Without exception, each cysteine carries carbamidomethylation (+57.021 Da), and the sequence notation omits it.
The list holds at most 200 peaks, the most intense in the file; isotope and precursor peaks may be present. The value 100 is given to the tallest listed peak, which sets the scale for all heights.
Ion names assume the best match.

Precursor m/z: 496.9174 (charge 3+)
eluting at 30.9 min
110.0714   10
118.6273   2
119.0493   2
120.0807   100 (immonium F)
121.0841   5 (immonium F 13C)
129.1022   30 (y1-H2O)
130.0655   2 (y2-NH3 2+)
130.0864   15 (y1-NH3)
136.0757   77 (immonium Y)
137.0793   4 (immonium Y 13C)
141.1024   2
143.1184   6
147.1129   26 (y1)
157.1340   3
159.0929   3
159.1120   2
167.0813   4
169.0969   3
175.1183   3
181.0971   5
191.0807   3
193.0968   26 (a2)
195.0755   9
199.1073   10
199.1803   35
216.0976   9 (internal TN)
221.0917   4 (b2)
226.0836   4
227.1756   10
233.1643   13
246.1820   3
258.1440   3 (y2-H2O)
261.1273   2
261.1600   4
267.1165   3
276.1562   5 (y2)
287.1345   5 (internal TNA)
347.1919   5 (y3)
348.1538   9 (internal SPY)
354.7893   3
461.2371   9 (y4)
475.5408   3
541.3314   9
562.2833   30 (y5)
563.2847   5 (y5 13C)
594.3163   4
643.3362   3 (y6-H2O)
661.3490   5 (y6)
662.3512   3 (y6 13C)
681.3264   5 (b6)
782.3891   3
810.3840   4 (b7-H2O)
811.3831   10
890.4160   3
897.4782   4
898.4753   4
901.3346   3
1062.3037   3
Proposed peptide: GYLSPYFVTNAEK (99%)
Mods: none | Bonds covered: 8 of 12 | Stretches of unproven order: G1-Y2, L3-Y6

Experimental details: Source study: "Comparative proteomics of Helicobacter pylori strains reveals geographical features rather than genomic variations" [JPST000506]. Sample details: organism: Helicobacter pylori. Digestion protease: trypsin.